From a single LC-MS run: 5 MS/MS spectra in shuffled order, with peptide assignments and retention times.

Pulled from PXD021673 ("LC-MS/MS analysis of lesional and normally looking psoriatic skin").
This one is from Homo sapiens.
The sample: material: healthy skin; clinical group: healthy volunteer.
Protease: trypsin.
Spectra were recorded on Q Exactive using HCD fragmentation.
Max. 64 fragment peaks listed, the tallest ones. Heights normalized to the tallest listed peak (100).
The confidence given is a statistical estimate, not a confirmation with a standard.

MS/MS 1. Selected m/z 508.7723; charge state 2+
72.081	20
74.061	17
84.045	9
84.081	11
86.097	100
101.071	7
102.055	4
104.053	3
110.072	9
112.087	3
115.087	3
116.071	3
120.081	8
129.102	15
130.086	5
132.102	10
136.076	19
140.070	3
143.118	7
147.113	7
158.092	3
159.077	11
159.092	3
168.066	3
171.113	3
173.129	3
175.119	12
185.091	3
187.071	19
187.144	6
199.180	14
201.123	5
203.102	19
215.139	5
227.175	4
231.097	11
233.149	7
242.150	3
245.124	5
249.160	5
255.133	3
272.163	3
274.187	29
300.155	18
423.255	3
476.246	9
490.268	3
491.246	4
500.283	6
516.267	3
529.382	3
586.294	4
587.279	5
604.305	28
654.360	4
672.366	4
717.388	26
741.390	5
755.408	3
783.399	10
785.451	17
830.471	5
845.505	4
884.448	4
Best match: DALLQSDVR [high, 99%]
Ion assignments:
72.081	20	imm(V)
74.061	17	n/a
84.045	9	imm(Q-17)
84.081	11	n/a
86.097	100	imm(L/I)
101.071	7	imm(Q)
102.055	4	n/a
104.053	3	n/a
110.072	9	n/a
112.087	3	imm(R-17)
115.087	3	n/a
116.071	3	n/a
120.081	8	n/a
129.102	15	n/a
130.086	5	n/a
132.102	10	n/a
136.076	19	n/a
140.070	3	n/a
143.118	7	n/a
147.113	7	n/a
158.092	3	y1-17
159.077	11	a2
159.092	3	n/a
168.066	3	n/a
171.113	3	n/a
173.129	3	n/a
175.119	12	y1
185.091	3	n/a
187.071	19	b2
187.144	6	n/a
199.180	14	internal-LL-28
201.123	5	n/a
203.102	19	n/a
215.139	5	n/a
227.175	4	internal-LL
231.097	11	n/a
233.149	7	n/a
242.150	3	internal-LQ
245.124	5	n/a
249.160	5	n/a
255.133	3	n/a
272.163	3	a3
274.187	29	y2
300.155	18	b3
423.255	3	n/a
476.246	9	y4
490.268	3	n/a
491.246	4	n/a
500.283	6	n/a
516.267	3	n/a
529.382	3	n/a
586.294	4	y5-18
587.279	5	y5-17
604.305	28	y5
654.360	4	n/a
672.366	4	n/a
717.388	26	y6
741.390	5	n/a
755.408	3	n/a
783.399	10	n/a
785.451	17	n/a
830.471	5	y7
845.505	4	n/a
884.448	4	n/a
RT (min): 40.2

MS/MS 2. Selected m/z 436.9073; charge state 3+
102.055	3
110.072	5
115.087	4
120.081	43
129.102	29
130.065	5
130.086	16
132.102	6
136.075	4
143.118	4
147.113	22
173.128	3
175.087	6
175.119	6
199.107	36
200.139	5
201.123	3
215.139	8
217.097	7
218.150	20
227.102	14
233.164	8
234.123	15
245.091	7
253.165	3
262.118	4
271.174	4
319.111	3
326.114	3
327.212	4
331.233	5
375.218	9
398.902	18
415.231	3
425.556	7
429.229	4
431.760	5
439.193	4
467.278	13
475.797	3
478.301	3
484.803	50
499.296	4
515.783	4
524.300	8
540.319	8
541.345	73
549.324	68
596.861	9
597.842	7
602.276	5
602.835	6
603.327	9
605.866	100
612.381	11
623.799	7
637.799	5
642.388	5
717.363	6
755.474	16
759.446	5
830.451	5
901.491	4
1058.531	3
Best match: NFNAIRDFIAK [high, 99%]
Ion assignments:
102.055	3	n/a
110.072	5	n/a
115.087	4	n/a
120.081	43	imm(F)
129.102	29	y1-18
130.065	5	n/a
130.086	16	y1-17
132.102	6	n/a
136.075	4	n/a
143.118	4	n/a
147.113	22	y1
173.128	3	n/a
175.087	6	n/a
175.119	6	n/a
199.107	36	n/a
200.139	5	y2-18
201.123	3	y2-17
215.139	8	n/a
217.097	7	n/a
218.150	20	y2
227.102	14	n/a
233.164	8	n/a
234.123	15	a2
245.091	7	b2-17
253.165	3	n/a
262.118	4	b2
271.174	4	n/a
319.111	3	n/a
326.114	3	n/a
327.212	4	n/a
331.233	5	y3
375.218	9	y6(2+)
398.902	18	n/a
415.231	3	n/a
425.556	7	n/a
429.229	4	n/a
431.760	5	y7(2+)
439.193	4	n/a
467.278	13	y8(2+)
475.797	3	n/a
478.301	3	y4
484.803	50	n/a
499.296	4	n/a
515.783	4	y9-17(2+)
524.300	8	y9(2+)
540.319	8	n/a
541.345	73	n/a
549.324	68	n/a
596.861	9	n/a
597.842	7	n/a
602.276	5	n/a
602.835	6	n/a
603.327	9	n/a
605.866	100	n/a
612.381	11	n/a
623.799	7	n/a
637.799	5	n/a
642.388	5	n/a
717.363	6	n/a
755.474	16	n/a
759.446	5	n/a
830.451	5	n/a
901.491	4	n/a
1058.531	3	n/a
RT (min): 57.3

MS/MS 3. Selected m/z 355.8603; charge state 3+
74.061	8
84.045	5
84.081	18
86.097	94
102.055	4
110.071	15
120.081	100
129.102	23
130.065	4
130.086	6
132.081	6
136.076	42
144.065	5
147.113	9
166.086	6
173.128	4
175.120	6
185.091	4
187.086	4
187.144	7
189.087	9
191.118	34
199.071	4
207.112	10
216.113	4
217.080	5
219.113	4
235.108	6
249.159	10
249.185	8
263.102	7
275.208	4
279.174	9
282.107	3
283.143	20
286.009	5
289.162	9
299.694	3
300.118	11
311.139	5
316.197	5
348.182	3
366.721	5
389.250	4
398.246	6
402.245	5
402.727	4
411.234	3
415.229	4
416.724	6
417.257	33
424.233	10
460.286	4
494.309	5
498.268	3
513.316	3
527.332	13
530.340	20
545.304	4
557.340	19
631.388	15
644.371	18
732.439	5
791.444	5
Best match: AFDTTLGGRK [high, 99%]
Ion assignments:
74.061	8	y1(2+)
84.045	5	n/a
84.081	18	imm(K-17)
86.097	94	imm(L/I)
102.055	4	n/a
110.071	15	n/a
120.081	100	imm(F)
129.102	23	y1-18
130.065	4	n/a
130.086	6	y1-17
132.081	6	n/a
136.076	42	n/a
144.065	5	n/a
147.113	9	y1
166.086	6	n/a
173.128	4	n/a
175.120	6	n/a
185.091	4	n/a
187.086	4	n/a
187.144	7	n/a
189.087	9	internal-DT-28
191.118	34	a2
199.071	4	internal-DT-18
207.112	10	n/a
216.113	4	n/a
217.080	5	internal-DT
219.113	4	b2
235.108	6	internal-FD-28
249.159	10	n/a
249.185	8	n/a
263.102	7	internal-FD
275.208	4	n/a
279.174	9	n/a
282.107	3	n/a
283.143	20	n/a
286.009	5	n/a
289.162	9	n/a
299.694	3	n/a
300.118	11	n/a
311.139	5	n/a
316.197	5	y6(2+)
348.182	3	n/a
366.721	5	y7(2+)
389.250	4	n/a
398.246	6	n/a
402.245	5	n/a
402.727	4	n/a
411.234	3	n/a
415.229	4	y8-18(2+)
416.724	6	n/a
417.257	33	y4
424.233	10	y8(2+)
460.286	4	n/a
494.309	5	n/a
498.268	3	n/a
513.316	3	y5-17
527.332	13	n/a
530.340	20	y5
545.304	4	n/a
557.340	19	n/a
631.388	15	y6
644.371	18	n/a
732.439	5	y7
791.444	5	n/a
RT (min): 32.6

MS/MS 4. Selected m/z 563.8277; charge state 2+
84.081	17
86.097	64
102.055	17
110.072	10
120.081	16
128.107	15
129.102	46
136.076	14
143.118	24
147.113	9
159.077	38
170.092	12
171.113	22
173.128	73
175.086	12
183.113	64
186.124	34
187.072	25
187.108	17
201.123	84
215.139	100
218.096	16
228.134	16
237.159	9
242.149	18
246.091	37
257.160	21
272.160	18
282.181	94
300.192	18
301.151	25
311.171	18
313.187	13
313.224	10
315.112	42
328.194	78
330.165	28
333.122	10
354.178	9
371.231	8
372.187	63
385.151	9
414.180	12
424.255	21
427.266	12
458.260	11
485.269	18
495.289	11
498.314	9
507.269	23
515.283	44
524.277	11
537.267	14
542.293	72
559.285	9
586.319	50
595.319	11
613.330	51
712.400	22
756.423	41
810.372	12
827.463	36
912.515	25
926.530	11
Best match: VTVAGLAGKDPV [high, 99%]
Ion assignments:
84.081	17	imm(K-17)
86.097	64	imm(L/I)
102.055	17	n/a
110.072	10	n/a
120.081	16	n/a
128.107	15	n/a
129.102	46	n/a
136.076	14	n/a
143.118	24	internal-VA-28
147.113	9	n/a
159.077	38	n/a
170.092	12	n/a
171.113	22	internal-VA
173.128	73	a2
175.086	12	n/a
183.113	64	b2-18
186.124	34	internal-GK
187.072	25	n/a
187.108	17	n/a
201.123	84	b2
215.139	100	y2
218.096	16	n/a
228.134	16	internal-VAG
237.159	9	n/a
242.149	18	internal-AGL
246.091	37	n/a
257.160	21	internal-AGK
272.160	18	internal-TVA
282.181	94	b3-18
300.192	18	b3
301.151	25	internal-GKD
311.171	18	n/a
313.187	13	internal-AGLA
313.224	10	n/a
315.112	42	n/a
328.194	78	n/a
330.165	28	y3
333.122	10	n/a
354.178	9	n/a
371.231	8	b4
372.187	63	internal-AGKD
385.151	9	n/a
414.180	12	n/a
424.255	21	n/a
427.266	12	n/a
458.260	11	y4
485.269	18	n/a
495.289	11	n/a
498.314	9	n/a
507.269	23	n/a
515.283	44	y5
524.277	11	n/a
537.267	14	n/a
542.293	72	n/a
559.285	9	n/a
586.319	50	y6
595.319	11	n/a
613.330	51	n/a
712.400	22	n/a
756.423	41	y8
810.372	12	n/a
827.463	36	y9
912.515	25	b10
926.530	11	y10
RT (min): 49.2

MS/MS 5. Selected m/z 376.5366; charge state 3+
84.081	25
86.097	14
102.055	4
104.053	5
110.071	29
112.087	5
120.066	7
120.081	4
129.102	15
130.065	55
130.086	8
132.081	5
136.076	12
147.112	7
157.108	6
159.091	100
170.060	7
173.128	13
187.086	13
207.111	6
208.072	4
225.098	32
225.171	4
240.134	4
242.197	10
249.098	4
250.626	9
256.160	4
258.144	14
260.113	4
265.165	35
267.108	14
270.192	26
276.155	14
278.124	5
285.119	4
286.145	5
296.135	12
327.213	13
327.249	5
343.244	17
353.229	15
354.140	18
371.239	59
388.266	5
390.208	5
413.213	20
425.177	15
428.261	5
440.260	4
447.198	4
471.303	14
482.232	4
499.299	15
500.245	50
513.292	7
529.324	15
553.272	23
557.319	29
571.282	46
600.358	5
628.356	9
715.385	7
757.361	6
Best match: RLTWASHEK [high, 99%]
Ion assignments:
84.081	25	imm(K-17)
86.097	14	imm(L/I)
102.055	4	imm(E)
104.053	5	n/a
110.071	29	imm(H)
112.087	5	imm(R-17)
120.066	7	n/a
120.081	4	n/a
129.102	15	y1-18
130.065	55	n/a
130.086	8	y1-17
132.081	5	n/a
136.076	12	n/a
147.112	7	y1
157.108	6	n/a
159.091	100	imm(W)
170.060	7	n/a
173.128	13	n/a
187.086	13	n/a
207.111	6	y3(2+)
208.072	4	n/a
225.098	32	internal-SH
225.171	4	n/a
240.134	4	n/a
242.197	10	a2
249.098	4	internal-HE-18
250.626	9	y4(2+)
256.160	4	n/a
258.144	14	y2-18
260.113	4	n/a
265.165	35	n/a
267.108	14	internal-HE
270.192	26	b2
276.155	14	y2
278.124	5	internal-ASH-18
285.119	4	n/a
286.145	5	y5(2+)
296.135	12	internal-ASH
327.213	13	n/a
327.249	5	n/a
343.244	17	a3
353.229	15	b3-18
354.140	18	internal-SHE
371.239	59	b3
388.266	5	n/a
390.208	5	n/a
413.213	20	y3
425.177	15	internal-ASHE
428.261	5	n/a
440.260	4	n/a
447.198	4	n/a
471.303	14	n/a
482.232	4	y4-18
499.299	15	n/a
500.245	50	y4
513.292	7	n/a
529.324	15	a4
553.272	23	y5-18
557.319	29	b4
571.282	46	y5
600.358	5	a5
628.356	9	b5
715.385	7	b6
757.361	6	y6
RT (min): 26.4